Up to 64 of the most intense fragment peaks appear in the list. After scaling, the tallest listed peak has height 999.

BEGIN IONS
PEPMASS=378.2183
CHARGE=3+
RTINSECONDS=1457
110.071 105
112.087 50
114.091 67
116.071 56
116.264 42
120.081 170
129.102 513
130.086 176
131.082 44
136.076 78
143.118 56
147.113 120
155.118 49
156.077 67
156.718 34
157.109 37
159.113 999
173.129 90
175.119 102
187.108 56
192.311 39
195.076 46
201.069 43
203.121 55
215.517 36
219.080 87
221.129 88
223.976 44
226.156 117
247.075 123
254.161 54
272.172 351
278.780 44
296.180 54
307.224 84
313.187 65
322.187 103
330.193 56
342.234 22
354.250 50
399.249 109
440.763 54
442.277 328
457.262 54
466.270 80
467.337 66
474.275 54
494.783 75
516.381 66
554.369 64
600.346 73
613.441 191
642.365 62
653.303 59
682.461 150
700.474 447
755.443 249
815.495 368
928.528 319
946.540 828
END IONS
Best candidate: SVMDSPKKLK
Confidence in the match: 0.99
Competing matches: -
Modified residues: none | Formula: C49H89N13O15S | Precursor error: +0.8 ppm | Bond coverage: 6 of 9 | Taxon: Homo sapiens | Precursor neutral mass: 1131.633 Da | Order not shown by the fragments: S1-V2, K7-L9
Annotated peaks: 147.113 y1, 516.381 y4, 613.441 y5, 307.224 y5++, 700.474 y6, 815.495 y7, 946.540 y8, 187.108 b2, 129.102 y1-H2O, 130.086 y1-NH3, 682.461 y6-H2O, 399.249 y7-H2O++, 928.528 y8-H2O, 159.113 a2, 219.080 int. MD-CO, 226.156 int. PK, 247.075 int. MD, 313.187 int. SPK, 354.250 int. PKK, 467.337 int. PKKL

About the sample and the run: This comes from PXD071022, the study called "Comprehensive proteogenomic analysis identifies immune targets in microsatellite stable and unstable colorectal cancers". The material is from Homo sapiens. Recorded for this sample: material: primary tumor tissue (colon); clinical group: colorectal adenocarcinoma; extract: HLA class I peptides (W6/32 immunoprecipitation). Sample preparation did not include digestion with a protease. Note that the instrument was Orbitrap Ascend.